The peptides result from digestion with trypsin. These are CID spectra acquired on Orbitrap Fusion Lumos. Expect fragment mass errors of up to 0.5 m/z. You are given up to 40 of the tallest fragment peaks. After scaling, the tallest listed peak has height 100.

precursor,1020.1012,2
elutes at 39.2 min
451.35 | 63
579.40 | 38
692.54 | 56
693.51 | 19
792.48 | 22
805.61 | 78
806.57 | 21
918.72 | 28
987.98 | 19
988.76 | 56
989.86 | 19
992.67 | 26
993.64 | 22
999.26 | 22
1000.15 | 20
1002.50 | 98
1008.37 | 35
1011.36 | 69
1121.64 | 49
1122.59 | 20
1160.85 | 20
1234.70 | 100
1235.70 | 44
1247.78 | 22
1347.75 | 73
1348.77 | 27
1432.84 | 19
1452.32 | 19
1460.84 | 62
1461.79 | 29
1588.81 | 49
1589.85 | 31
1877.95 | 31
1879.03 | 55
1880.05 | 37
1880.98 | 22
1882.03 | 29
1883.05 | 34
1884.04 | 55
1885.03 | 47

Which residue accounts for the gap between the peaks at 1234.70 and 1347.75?
Spacing 113.05 -> leucine or isoleucine (L/I), residue mass 113.08.

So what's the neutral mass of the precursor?
A neutral mass of 2038.188 Da follows from (m/z − 1.00728) × 2.

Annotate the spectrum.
[(692.54, "y3+"), (805.61, "y4+"), (918.72, "y5+"), (1160.85, "y7+"), (1247.78, "y8+"), (1432.84, "y10+"), (792.48, "b5+"), (1121.64, "b8+"), (1234.70, "b9+"), (1347.75, "b10+"), (1460.84, "b11+"), (1588.81, "b12+"), (451.35, "y1+ or a2+"), (579.40, "y2+ or a3+"), (1011.36, "precursor-H2O++"), (693.51, "y3+ iso1"), (806.57, "y4+ iso1"), (1122.59, "b8+ iso1"), (1235.70, "b9+ iso1"), (1348.77, "b10+ iso1"), (1461.79, "b11+ iso1"), (1589.85, "b12+ iso1")]

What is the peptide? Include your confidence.
[+304.2071]-SSQGQSELILLQK[+304.2071]
Conf.: very high, 99%

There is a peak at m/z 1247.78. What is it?
m/z 1247.78 is y8+: the last 8 residues (SELILLQK), charge 1+.